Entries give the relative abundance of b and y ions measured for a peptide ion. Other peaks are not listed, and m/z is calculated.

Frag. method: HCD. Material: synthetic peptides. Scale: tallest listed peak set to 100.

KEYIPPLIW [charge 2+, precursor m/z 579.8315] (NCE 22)
205.097 74 y(1)
258.145 4 b(2)
316.176 2 b(5)(2+)
318.181 26 y(2)
364.703 9 b(6)(2+)
421.245 7 b(7)(2+)
477.787 13 b(8)(2+)
528.318 3 y(4)
534.292 56 b(4)
625.371 72 y(5)
631.345 4 b(5)
841.482 65 b(7)
954.566 100 b(8)

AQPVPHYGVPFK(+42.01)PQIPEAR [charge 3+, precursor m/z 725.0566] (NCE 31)
175.119 5 y(1)
200.103 20 b(2)
246.156 9 y(2)
297.156 2 b(3)
396.224 2 b(4)
405.727 16 y(7)(2+)
472.251 28 y(4)
490.780 4 y(8)(2+)
585.336 10 y(5)
612.840 6 y(10)(2+)
713.394 6 y(6)
810.447 100 y(7)
840.946 2 y(14)(2+)
850.421 2 b(8)
889.473 13 y(15)(2+)
949.489 13 b(9)
980.552 5 y(8)
987.533 6 y(17)(2+)
1127.621 3 y(9)
1193.610 3 b(11)
1224.674 25 y(10)
1363.716 3 b(12)
1380.763 6 y(12)
1543.827 4 y(13)

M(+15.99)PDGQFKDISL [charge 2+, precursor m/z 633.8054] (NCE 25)
132.102 22 y(1)
219.134 100 y(2)
245.095 22 b(2)
468.200 33 b(8)(2+)
524.742 44 b(9)(2+)
560.288 11 y(10)(2+)
568.258 56 b(10)(2+)
575.340 11 y(5)
692.271 22 b(6)
722.408 11 y(6)
907.488 22 y(8)
935.393 22 b(8)
1022.515 22 y(9)
1048.477 67 b(9)
1119.568 22 y(10)

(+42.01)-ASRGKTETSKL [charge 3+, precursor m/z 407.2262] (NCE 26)
132.102 37 y(1)
201.087 1 b(2)
260.197 11 y(2)
322.180 21 b(6)(2+)
339.687 8 y(6)(2+)
347.229 8 y(3)
357.188 6 b(3)
386.701 13 b(7)(2+)
414.210 6 b(4)
432.245 3 y(8)(2+)
437.225 4 b(8)(2+)
448.277 32 y(4)
480.741 11 b(9)(2+)
542.305 57 b(5)
544.788 100 b(10)(2+)
577.319 16 y(5)
643.352 3 b(6)
678.367 9 y(6)
772.395 5 b(7)
873.442 4 b(8)
960.474 7 b(9)

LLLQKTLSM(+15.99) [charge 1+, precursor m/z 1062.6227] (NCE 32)
166.053 4 y(1)
227.175 69 b(2)
253.085 11 y(2)
340.259 38 b(3)
366.169 6 y(3)
467.217 9 y(4)
468.318 38 b(4)
595.312 57 y(5)
596.413 36 b(5)
697.461 100 b(6)
723.371 19 y(6)
810.545 52 b(7)
836.455 17 y(7)
897.577 35 b(8)